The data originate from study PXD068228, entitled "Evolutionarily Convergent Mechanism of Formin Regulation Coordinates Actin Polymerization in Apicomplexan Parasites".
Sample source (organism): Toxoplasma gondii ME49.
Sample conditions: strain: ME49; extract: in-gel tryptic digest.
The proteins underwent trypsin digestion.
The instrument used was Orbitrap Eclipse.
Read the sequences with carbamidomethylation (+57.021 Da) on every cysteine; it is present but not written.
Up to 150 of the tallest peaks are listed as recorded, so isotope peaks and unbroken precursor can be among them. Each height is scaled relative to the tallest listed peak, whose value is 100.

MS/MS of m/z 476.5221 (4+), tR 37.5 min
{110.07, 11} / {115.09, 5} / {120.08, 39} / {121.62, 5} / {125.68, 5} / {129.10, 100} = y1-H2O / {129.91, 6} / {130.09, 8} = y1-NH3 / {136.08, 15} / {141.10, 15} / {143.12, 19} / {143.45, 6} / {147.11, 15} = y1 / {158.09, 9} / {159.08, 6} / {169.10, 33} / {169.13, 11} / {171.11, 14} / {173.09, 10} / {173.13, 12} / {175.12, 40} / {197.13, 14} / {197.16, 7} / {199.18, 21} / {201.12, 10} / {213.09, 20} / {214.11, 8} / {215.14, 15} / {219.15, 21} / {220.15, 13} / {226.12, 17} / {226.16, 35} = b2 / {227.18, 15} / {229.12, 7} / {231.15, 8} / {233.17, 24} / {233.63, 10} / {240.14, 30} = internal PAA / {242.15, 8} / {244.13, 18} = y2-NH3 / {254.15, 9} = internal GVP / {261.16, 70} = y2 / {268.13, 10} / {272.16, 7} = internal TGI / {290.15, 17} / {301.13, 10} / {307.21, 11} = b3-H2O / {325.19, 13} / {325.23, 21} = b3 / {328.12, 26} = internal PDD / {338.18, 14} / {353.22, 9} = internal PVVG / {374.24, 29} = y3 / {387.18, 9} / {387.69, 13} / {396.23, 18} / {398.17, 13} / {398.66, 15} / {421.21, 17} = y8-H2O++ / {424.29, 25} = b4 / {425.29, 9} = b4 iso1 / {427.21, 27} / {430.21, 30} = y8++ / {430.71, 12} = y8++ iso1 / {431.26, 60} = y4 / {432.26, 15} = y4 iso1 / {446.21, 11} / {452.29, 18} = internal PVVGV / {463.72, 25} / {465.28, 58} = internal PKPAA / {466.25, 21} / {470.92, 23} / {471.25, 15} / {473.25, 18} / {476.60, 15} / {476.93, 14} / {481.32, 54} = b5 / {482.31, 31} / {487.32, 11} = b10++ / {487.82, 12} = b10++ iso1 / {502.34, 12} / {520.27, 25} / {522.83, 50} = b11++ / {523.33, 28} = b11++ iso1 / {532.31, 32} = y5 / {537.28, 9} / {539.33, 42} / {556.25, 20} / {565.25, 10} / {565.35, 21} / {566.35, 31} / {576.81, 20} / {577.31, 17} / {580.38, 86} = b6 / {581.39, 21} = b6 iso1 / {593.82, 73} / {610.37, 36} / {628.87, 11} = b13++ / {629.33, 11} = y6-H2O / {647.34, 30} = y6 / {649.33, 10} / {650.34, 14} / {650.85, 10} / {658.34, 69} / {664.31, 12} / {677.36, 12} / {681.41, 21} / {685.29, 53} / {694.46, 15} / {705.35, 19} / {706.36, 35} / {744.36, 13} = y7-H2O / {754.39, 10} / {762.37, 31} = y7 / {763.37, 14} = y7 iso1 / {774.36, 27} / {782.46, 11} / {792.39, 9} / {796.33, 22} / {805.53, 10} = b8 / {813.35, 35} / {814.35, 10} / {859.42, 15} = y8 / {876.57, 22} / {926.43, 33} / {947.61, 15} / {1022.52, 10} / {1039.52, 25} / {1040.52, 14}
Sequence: KPVVGVPKPAAPDDTGINK (99%)
Formula: C85H143N23O26; Mass error: +1.0 ppm; Explained intensity: 39%; Bond coverage: 15 of 18; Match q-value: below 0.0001; Organism: Toxoplasma gondii
Probable co-eluting peptide: KFLLLQEEHDR (3+, m/z 476.59): y1 at 175.12, y2 at 290.15, y3 at 427.21, y4 at 556.25, y5 at 685.29, y6 at 813.35, y7 at 926.43, y8 at 1039.52